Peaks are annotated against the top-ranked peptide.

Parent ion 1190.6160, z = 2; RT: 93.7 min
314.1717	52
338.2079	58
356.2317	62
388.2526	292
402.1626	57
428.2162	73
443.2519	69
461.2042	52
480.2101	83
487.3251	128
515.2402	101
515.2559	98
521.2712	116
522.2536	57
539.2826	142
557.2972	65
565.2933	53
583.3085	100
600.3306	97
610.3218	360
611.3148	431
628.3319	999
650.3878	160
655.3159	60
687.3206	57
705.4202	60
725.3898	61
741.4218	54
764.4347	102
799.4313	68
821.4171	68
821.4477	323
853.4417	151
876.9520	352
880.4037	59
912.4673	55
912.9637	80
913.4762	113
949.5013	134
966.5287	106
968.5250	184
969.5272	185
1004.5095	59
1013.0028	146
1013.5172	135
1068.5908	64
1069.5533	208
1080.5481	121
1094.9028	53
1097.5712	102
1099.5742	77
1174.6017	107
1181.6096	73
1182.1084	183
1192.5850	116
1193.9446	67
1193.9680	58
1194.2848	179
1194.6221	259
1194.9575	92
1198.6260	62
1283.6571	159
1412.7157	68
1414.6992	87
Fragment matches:
y3 +IQK 388.2526
y4 +V 487.3251
y5 +Y 650.3878
y6 +N 764.4347
y7 +G 821.4477
y8 +F 968.5250
y11 +TDV 1283.6571
y12 +M 1414.6992
y15(2+) +PQL 876.9520
y16(2+) +A 912.4673
y18(2+) +SN 1013.0028
y19(2+) +L 1069.5533
b4 443.2519
b5 +N 557.2972
b6 +A 628.3319
b7 +P 725.3898
b8 +Q 853.4417
b9 +L 966.5287
b10 +M 1097.5712
b11 +T 1198.6260
b13 +DV 1412.7157
y10-17(2+) 583.3085
y18-17(2+) 1004.5095
b3-18 338.2079
b5-18 539.2826
b6-18 610.3218
b6-17 611.3148
b9-17 949.5013
b10-17 1080.5481
parent-18(2+) 1181.6096
parent-17(2+) 1182.1084
internal-LMTD 461.2042
y16(2+) iso1 912.9637
y8 iso1 969.5272
Candidate peptides:
1. EILSNAPQLMTDVFGNYVIQK (prob. 0.99)
Molecular formula: C107H170N26O33S
Precursor error: +1.3 ppm
Matched intensity: 69%
Cleavages seen: 16 of 20
Order not fixed by the main ion series: E1-I2, D12-V13, I19-K21

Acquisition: Sample organism: Adineta vaga. The peptides come from proteins digested with trypsin. Data acquired on timsTOF Pro.